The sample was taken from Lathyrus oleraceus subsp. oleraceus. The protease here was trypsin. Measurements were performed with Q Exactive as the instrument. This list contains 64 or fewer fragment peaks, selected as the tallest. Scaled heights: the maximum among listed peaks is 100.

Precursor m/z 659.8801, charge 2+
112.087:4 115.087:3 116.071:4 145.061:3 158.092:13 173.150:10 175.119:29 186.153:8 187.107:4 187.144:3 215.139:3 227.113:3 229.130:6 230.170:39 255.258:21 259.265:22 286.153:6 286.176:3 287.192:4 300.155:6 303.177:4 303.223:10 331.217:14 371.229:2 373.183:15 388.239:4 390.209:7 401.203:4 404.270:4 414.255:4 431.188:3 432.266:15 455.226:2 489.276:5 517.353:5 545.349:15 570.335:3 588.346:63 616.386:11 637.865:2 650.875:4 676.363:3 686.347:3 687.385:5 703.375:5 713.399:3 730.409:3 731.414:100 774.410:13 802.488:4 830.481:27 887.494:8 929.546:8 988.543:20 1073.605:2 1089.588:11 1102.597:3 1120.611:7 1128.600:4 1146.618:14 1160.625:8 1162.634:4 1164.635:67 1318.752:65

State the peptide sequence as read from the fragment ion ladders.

The precursor ion at m/z 659.8801 carries charge 2+, so its neutral mass is 1317.746 Da.

y ions, from the C-terminus, starting at water plus a proton (19.018):
y1 175.119: +156.101 = R
y? 303.177: +128.058 = a gap consistent with Q, or A + G
y? 390.209: +87.032 = S
y? 489.276: +99.067 = V
y? 588.346: +99.070 = V
y? 703.375: +115.029 = D
y? 774.410: +71.035 = A
y? 887.494: +113.084 = L/I
y? 988.543: +101.049 = T
Mass difference, last y ion to MH+: 330.21 = T with the terminal +229.16

Series: b; read from: N-terminus; start: a proton (1.007):
b1 331.217: +330.210 = T with the terminal +229.16
b2 432.266: +101.049 = T
b3 545.349: +113.083 = L/I
b4 616.386: +71.037 = A
b5 731.414: +115.028 = D
b6 830.481: +99.067 = V
b7 929.546: +99.065 = V
b9 1073.605: +144.059 = a gap consistent with G + S
End of the b ladder to MH+ - H2O: 227.14 = a gap consistent with A + R, or L/I + N, or Q + V

Given the precursor mass, the b ion at 1073.605 and the y ion at 303.177 break bonds that are 57.02 apart: G
Given the precursor mass, the b ion at 1073.605 and the y ion at 175.119 break bonds that are 71.04 apart: A

The assignment is (+229.16)-TTLADVVSGAR, and calculation gives its mass as 1317.746 Da. The ladders do not distinguish L from I.

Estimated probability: 99%
Annotated peaks: R-NH3 immonium (112.087), internal SG (145.061), y(1)-NH3 (158.092), y(1) (175.119), internal VS (187.107), internal TL-CO (187.144), internal TL (215.139), y(2)-NH3 (229.130), intact tag (230.170), y(3)-NH3 (286.153), internal TLA (286.176), internal LAD (300.155), y(3) (303.177), a(1) (303.223), b(1) (331.217), y(4)-NH3 (373.183), y(4) (390.209), internal TLAD (401.203), a(2) (404.270), b(2)-H2O (414.255), b(2) (432.266), y(5) (489.276), a(3) (517.353), b(3) (545.349), y(6)-H2O (570.335), y(6) (588.346), b(4) (616.386), p-H2O++ (650.875), y(7)-NH3 (686.347), y(7) (703.375), b(5)-H2O (713.399), b(5) (731.414), y(8) (774.410), a(6) (802.488), b(6) (830.481), y(9) (887.494), b(7) (929.546), y(10) (988.543), b(9) (1073.605), p (1318.752)